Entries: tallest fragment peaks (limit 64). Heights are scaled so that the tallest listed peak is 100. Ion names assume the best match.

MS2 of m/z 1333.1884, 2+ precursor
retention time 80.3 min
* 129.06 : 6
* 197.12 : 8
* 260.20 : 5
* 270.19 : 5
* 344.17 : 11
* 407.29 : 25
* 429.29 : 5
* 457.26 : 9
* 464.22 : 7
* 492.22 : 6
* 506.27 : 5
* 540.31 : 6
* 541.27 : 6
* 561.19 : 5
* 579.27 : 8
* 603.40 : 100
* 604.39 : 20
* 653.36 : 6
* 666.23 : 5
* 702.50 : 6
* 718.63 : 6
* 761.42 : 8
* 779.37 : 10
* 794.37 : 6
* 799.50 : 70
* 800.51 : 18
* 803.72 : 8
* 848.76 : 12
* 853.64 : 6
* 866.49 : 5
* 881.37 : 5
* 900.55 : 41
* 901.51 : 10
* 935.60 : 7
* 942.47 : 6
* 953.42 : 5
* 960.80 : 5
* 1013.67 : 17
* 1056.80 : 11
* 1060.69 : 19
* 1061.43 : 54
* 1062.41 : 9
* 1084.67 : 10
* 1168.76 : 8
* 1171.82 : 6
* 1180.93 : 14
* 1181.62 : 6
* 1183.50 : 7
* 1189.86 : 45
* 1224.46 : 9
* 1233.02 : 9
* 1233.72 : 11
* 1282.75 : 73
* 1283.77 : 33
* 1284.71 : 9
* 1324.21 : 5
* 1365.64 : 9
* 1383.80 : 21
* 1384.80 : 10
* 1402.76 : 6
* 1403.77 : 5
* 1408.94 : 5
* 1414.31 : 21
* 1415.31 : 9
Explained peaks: 407.29 = y3; 506.27 = y4; 603.40 = y5; 702.50 = y6; 799.50 = y7; 900.55 = y8; 1013.67 = y9; 1084.67 = y10; 1282.75 = y12; 1383.80 = y13; 1189.86 = y23++; 1233.02 = y24++; 779.37 = b8; 866.49 = b9; 953.42 = b10; 129.06 = y1-H2O; 1168.76 = y11-NH3; 270.19 = b3-H2O; 761.42 = b8-H2O; 1365.64 = b14-H2O; 1324.21 = parent-H2O++; 604.39 = y5 isotope; 800.51 = y7 isotope; 901.51 = y8 isotope; 1283.77 = y12 isotope; 1384.80 = y13 isotope
Peptide call: VTSPSSGYSSQSNTPTALTPVPVFLK [0.99]
Mods: none
Theoretical neutral mass: 2664.3647 Da
Intensity explained: 62%
Backbone bonds with an ion: 15 of 25
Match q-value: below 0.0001
Source protein: NHS-like protein 1 (Nhsl1, Q8CAF4)
Residues: 839-864
Protein's organism: Mus musculus
Observed mass: 2664.362 Da
Residues the ladder does not order: V1-T2, P4-Y8, Q11-N13, P15-T16, F24-K26

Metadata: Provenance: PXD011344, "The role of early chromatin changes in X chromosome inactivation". The sample under study is from Mus musculus. Sample conditions: strain: TX1072 female embryonic stem cell line or derived clone; material: embryonic stem cell nuclear extract; extract: anti-FLAG immunoprecipitation, on-bead digest. Proteins were subjected to digestion with trypsin. These are HCD spectra acquired on Orbitrap Fusion. MS2 resolution: low (0.5 m/z tolerance).